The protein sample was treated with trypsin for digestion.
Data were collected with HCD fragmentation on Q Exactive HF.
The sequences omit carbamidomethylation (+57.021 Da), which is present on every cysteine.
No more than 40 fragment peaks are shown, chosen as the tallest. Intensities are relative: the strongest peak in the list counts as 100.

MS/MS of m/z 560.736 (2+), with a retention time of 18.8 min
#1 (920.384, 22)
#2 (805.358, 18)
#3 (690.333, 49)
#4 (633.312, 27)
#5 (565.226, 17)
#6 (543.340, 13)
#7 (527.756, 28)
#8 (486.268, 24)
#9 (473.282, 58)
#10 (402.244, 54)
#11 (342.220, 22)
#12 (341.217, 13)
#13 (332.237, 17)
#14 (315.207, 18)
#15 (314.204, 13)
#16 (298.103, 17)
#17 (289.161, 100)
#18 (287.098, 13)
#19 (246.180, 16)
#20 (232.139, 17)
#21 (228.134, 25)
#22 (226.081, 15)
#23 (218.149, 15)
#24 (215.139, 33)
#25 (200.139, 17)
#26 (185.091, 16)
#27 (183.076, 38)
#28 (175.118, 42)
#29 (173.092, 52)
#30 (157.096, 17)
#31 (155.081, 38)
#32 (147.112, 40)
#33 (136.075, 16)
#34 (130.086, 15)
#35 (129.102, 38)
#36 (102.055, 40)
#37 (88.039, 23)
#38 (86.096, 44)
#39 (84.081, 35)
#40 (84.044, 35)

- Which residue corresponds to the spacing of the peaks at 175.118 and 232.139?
  A gap of 57.021 fits glycine (G), residue mass 57.021.

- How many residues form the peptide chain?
  Residue count: 11.

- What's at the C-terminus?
  That is arginine (R).

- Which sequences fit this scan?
  EADDGCALGGR, very high, 99%

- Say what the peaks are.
  84.044 -> imm. E-H2O, 86.096 -> imm. L/I, 88.039 -> imm. D, 102.055 -> a1, 173.092 -> a2, 175.118 -> y1, 183.076 -> b2-H2O, 228.134 -> internal-LGG, 232.139 -> y2, 289.161 -> y3, 298.103 -> b3-H2O, 402.244 -> y4, 473.282 -> y5, 633.312 -> y6, 690.333 -> y7, 805.358 -> y8, 920.384 -> y9

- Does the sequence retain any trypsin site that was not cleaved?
  None present.